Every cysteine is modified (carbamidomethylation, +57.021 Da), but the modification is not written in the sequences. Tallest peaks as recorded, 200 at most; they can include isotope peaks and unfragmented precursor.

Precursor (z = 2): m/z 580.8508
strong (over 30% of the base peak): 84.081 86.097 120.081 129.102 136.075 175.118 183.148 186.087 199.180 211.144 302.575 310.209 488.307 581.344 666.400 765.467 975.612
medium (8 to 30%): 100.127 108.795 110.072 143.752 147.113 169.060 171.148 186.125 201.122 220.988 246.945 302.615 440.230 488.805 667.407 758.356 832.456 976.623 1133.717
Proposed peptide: GQPLVLIQHR
Estimated confidence: 98%
Calculated mass: 1159.6826 Da
Error: +3.8 ppm
Matched intensity: 54%
Backbone bonds with an ion: 5 of 9
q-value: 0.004
Organism: Aspergillus brasiliensis
Observed mass: 1159.687 Da
Residues the ladder does not order: G1-Q2, P3-L4, Q8-H9
Peak annotations:
86.097,Imm-L/I
110.072,Imm-H
169.060,b2-NH3
175.118,y1
183.148,int PL-CO
186.087,b2
211.144,int PL
310.209,int PLV
440.230,y3
488.307,y8^2
488.805,y8^2+i
666.400,y5
667.407,y5+i
765.467,y6
975.612,y8
976.623,y8+i

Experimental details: Species of origin: Aspergillus brasiliensis CBS 101740. Recorded for this sample: strain: CBS 101740; material: conidia; treatment: untreated control; dose: 0 J/cm2. The peptides result from digestion with trypsin. These spectra were measured on Q Exactive HF.